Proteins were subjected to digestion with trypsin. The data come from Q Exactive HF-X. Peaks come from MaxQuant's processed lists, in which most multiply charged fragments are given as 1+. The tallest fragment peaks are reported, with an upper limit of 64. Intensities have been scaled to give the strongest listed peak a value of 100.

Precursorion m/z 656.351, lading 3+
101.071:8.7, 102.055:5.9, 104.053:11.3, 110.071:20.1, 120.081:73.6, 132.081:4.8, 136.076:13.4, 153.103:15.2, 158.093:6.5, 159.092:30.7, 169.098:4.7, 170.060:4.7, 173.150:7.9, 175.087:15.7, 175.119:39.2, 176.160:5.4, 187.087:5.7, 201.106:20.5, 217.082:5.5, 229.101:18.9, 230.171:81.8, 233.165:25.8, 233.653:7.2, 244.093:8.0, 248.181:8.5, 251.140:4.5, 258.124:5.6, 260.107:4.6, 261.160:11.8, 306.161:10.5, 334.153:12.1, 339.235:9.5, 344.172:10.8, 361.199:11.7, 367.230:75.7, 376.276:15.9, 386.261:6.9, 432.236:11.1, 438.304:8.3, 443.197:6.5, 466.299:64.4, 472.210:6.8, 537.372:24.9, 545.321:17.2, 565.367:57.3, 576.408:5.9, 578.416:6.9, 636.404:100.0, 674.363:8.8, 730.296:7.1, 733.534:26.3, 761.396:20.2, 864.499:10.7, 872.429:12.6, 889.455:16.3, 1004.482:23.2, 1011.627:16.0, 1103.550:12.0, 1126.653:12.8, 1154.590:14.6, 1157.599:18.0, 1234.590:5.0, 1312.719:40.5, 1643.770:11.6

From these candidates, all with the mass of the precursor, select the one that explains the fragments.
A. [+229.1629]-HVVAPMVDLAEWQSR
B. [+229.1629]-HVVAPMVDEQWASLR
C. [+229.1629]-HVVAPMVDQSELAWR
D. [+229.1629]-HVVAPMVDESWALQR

Answer: C
A count of matched b and y ions gives 11 for A, 12 for B, 16 for C and 11 for D.

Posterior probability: 0.99
Assignments: y1 (175.119), y2 (361.199), y3 (432.236), y4 (545.321), y5 (674.363), y6 (761.396), y7 (889.455), y8 (1004.482), y9 (1103.550), y10 (1234.590), b1 (367.230), b2 (466.299), b2++ (233.653), b3 (565.367), b4 (636.404), b6 (864.499), y1-NH3 (158.093), y2-NH3 (344.172), y7-NH3 (872.429), a1 (339.235), a2 (438.304), a3 (537.372), int(AP) (169.098), int(PM-CO) (201.106), int(SE) (217.082), int(PM) (229.101), int(DQ) (244.093), int(AW) (258.124), int(PMVD) (443.197), immonium Q (101.071), immonium E (102.055), immonium M (104.053), immonium H (110.071), immonium W (159.092), intact tag (230.171)